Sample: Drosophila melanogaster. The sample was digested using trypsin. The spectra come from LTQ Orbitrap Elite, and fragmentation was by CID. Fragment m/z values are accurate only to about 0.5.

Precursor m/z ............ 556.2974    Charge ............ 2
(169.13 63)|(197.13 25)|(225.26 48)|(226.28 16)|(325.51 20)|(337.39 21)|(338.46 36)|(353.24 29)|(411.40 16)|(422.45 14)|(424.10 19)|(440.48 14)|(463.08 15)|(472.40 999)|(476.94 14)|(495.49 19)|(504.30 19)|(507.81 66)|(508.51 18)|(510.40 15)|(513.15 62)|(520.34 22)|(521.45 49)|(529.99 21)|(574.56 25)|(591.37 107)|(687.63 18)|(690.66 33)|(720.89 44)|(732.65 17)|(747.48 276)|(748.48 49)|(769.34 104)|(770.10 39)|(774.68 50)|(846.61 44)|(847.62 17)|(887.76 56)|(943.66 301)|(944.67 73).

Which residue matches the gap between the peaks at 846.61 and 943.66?
The two peaks differ by 97.05; this matches proline (P), residue mass 97.05.

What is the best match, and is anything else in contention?
PAPVGVSWGNK
Posterior probability: 99%

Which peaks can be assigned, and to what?
591.37 y5, 747.48 y7, 846.61 y8, 943.66 y9, 472.40 y9^2+, 507.81 y10^2+, 169.13 b2, 521.45 b6, 337.39 a4, 748.48 y7 13C, 847.62 y8 13C, 944.67 y9 13C